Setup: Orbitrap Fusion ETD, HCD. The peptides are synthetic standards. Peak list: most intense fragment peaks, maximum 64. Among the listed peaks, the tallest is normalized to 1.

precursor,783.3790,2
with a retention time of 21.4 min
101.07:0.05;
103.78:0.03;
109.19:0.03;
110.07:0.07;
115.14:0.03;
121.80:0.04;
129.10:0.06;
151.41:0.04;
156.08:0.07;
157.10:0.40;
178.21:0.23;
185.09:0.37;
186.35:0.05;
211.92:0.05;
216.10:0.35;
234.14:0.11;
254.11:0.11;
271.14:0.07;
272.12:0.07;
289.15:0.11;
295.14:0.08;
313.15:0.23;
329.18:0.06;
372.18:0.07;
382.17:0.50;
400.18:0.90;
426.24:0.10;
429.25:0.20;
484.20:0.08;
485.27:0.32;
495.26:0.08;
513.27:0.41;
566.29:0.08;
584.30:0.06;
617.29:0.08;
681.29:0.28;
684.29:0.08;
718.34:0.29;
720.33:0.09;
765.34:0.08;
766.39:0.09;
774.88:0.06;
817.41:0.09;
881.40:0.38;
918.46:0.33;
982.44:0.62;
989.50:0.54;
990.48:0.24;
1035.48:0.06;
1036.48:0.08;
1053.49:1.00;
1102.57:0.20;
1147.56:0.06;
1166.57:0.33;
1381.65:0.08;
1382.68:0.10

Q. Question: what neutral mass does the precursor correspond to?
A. The neutral mass is 1564.743 Da, from (m/z − 1.00728) × 2.

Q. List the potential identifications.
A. SPSQIATVTGNM[Oxidation]ESK (confident, 99%)

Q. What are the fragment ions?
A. 1053.49 (y10), 400.18 (b4), 982.44 (y9), 989.50 (y10-CH4SO), 382.17 (b4-H2O), 513.27 (b5), 157.10 (a2), 881.40 (y8), 185.09 (b2), 216.10 (internal SQ), 918.46 (y9-CH4SO), 1166.57 (y11), 485.27 (a5), 718.34 (y7-CH4SO), 681.29 (y6), 313.15 (internal PSQ), 1102.57 (y11-CH4SO), 254.11 (b3-H2O), 234.14 (y2), 426.24 (internal PSQI), 817.41 (y8-CH4SO), 295.14 (internal PSQ-H2O), 617.29 (y6-CH4SO), 495.26 (b5-H2O), 1381.65 (y13), 566.29 (b6-H2O), 372.18 (a4), 272.12 (b3), 584.30 (b6), 129.10 (y1-H2O), 329.18 (internal SQI), 1035.48 (y10-H2O), 101.07 (Imm-Q)

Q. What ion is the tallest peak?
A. For m/z 1053.49, the assignment is y10: the last 10 residues (ATVTGNMESK), charge 1+.

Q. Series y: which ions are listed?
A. y2, y6, y8, y9, y10, y11 and y13.